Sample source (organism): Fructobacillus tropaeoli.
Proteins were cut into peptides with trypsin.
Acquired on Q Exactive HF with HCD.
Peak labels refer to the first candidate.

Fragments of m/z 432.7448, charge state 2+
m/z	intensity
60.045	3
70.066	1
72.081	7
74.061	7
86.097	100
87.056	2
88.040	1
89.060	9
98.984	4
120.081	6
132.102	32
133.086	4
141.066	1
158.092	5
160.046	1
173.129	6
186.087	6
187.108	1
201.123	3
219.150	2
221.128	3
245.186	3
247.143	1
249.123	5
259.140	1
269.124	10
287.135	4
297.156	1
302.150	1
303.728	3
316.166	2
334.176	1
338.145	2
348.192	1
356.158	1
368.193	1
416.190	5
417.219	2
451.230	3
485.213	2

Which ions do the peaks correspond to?
132.102: y1; 245.186: y2; 186.087: b2; 287.135: b3; 269.124: b3-H2O; 416.190: b4-H2O; 87.056: a1; 158.092: a2; 259.140: a3; 173.129: int(SL-CO); 187.108: int(VS); 201.123: int(SL); 219.150: int(FV-CO); 221.128: int(TF-CO); 247.143: int(FV); 249.123: int(TF); 316.166: int(FVS-H2O); 334.176: int(FVS); 348.192: int(TFV); 60.045: imm S; 72.081: imm V; 74.061: imm T; 86.097: imm L/I; 120.081: imm F

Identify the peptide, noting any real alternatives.
NATFVSLL
Conf.: 90%

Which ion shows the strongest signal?
m/z 86.097 is assigned as imm L/I, that is, the immonium ion of leucine or isoleucine.